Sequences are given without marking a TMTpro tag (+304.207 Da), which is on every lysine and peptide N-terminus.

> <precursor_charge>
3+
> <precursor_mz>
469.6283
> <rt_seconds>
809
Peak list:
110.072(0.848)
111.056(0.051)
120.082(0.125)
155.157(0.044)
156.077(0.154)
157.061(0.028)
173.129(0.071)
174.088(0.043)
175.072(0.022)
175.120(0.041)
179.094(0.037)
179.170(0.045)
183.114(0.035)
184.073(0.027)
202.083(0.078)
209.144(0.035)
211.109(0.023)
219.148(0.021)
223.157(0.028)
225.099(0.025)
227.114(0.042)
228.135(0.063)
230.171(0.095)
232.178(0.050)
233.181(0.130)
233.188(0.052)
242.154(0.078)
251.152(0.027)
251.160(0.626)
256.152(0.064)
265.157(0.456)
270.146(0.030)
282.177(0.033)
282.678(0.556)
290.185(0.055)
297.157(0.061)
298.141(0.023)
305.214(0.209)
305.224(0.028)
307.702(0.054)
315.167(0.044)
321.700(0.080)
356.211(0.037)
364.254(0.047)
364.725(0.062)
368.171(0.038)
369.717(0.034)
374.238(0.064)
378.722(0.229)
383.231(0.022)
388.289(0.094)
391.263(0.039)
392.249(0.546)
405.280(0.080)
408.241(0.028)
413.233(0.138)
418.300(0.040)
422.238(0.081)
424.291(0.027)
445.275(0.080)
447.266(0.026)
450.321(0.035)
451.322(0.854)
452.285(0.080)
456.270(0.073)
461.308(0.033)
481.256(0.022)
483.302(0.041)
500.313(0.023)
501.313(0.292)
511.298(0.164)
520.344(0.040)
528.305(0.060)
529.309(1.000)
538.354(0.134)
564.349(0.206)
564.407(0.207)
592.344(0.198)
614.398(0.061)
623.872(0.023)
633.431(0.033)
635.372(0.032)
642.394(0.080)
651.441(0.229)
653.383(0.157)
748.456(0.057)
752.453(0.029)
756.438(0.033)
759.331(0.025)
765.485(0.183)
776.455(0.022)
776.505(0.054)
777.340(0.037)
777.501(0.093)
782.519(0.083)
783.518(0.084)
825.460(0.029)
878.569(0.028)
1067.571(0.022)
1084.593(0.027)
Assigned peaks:
m/z 110.072: immonium H
m/z 174.088: int NS-CO
m/z 184.073: int NS-H2O
m/z 202.083: int NS
m/z 223.157: int HL-CO
m/z 228.135: int LN
m/z 251.152: int HL
m/z 256.152: b2-H2O^2
m/z 265.157: b2^2
m/z 297.157: int LNS-H2O
m/z 305.214: tag ion
m/z 315.167: int LNS
m/z 321.700: b3^2
m/z 364.254: a1
m/z 369.717: b4-H2O^2
m/z 374.238: y4-H2O^2
m/z 378.722: b4^2
m/z 392.249: b1
m/z 413.233: b5-H2O^2
m/z 422.238: b5^2
m/z 451.322: y1
m/z 501.313: a2
m/z 511.298: b2-H2O
m/z 529.309: b2
m/z 564.407: y2
m/z 614.398: a3
m/z 633.431: y3-H2O
m/z 642.394: b3
m/z 651.441: y3
m/z 748.456: y4-NH3
m/z 756.438: b4
m/z 765.485: y4
m/z 825.460: b5-H2O
m/z 878.569: y5
Call: SHLNSIK
How sure: 0.99
Modified residues: only the fixed ones
Chemical formula: C50[13C]14H109N13[15N]4O17
Bonds covered: 6 of 6

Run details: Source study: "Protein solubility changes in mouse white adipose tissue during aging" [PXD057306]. The sample material stems from Mus musculus. Recorded for this sample: run type: fraction series; material: white adipose tissue; fraction: basic pH reverse phase fraction 34. Proteins were subjected to digestion with trypsin. Peptides were fragmented with HCD and the spectra were recorded on Q Exactive HF.